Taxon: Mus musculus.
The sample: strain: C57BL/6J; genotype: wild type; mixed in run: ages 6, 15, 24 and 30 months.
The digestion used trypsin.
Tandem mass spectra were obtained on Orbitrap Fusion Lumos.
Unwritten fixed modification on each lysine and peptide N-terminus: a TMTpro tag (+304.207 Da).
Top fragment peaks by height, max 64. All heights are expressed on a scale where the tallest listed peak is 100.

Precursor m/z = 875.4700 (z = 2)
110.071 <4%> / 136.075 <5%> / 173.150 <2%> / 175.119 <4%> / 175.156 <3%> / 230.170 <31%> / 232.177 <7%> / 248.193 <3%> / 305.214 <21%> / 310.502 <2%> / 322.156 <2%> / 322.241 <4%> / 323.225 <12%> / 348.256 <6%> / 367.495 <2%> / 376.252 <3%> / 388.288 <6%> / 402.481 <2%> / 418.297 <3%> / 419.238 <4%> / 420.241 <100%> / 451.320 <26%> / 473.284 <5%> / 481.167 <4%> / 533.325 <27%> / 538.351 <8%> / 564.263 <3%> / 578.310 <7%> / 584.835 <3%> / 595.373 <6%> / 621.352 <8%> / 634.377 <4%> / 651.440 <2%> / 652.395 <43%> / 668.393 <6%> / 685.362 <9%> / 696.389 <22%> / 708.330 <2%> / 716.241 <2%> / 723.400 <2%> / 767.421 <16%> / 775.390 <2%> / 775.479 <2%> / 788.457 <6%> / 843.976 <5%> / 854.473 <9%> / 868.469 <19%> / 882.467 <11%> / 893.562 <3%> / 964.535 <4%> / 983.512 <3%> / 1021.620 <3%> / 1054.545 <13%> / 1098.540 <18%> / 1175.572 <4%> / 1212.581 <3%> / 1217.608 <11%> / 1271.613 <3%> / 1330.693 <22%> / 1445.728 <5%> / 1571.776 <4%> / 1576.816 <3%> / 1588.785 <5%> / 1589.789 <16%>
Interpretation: N[+0.9840]LYWTDGGSK, probability 0.99
Elemental formula: C67[13C]14H122N14[15N]4O24 | Monoisotopic mass: 1748.9230 Da | Protein match: Low-density lipoprotein receptor-related protein 2 (Lrp2, A2ARV4) | Location: 796-805 | Taxon: Mus musculus | Order taken from the database: none
Annotation:
- 451.320: y1
- 538.351: y2
- 595.373: y3
- 652.395: y4
- 767.421: y5
- 868.469: y6
- 1054.545: y7
- 1217.608: y8
- 1330.693: y9
- 420.241: b1
- 533.325: b2
- 696.389: b3
- 882.467: b4
- 983.512: b5
- 1098.540: b6
- 1212.581: b8
- 668.393: a3
- 854.473: a4
- 136.075: imm. Y
- 305.214: whole tag